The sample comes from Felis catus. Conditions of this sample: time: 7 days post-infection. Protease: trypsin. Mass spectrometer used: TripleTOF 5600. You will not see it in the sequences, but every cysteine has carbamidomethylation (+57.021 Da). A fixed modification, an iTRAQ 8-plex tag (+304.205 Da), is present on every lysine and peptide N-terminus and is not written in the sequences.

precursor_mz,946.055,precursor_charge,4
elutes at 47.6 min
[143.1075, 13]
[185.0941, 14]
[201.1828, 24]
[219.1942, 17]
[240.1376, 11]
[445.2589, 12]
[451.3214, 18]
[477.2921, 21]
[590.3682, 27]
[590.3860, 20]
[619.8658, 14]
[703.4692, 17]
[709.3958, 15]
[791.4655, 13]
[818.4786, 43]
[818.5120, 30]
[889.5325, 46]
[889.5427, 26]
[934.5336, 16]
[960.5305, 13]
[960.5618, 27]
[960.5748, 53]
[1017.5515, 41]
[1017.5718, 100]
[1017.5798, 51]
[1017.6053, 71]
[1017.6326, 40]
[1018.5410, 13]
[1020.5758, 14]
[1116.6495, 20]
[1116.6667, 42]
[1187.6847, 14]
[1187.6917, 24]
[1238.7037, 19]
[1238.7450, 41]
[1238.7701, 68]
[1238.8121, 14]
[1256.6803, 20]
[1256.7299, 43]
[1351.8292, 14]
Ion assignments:
  451.32 y1 +K
  709.40 y3 +EE
  1238.75 y5 +PK
  1351.83 y6 +I
  791.47 y8^2 +TE
  477.29 b2 +TA
  590.39 b3 +L
  703.47 b4 +L
  818.48 b5 +D
  889.53 b6 +A
  960.56 b7 +A
  1017.58 b8 +G
  1116.65 b9 +V
  1187.69 b10 +A
  1256.73 b11-H2O
Assignment: TALLDAAGVASLLTTAEVVVTEIPKEEK [very strong]
Molecular formula: C148[13C]21H290N39[15N]3O53
Theoretical neutral mass: 3780.1904 Da
Matched intensity: 36%
Bond coverage: 14 of 27
Species: Felis catus
Observed mass: 3780.191 Da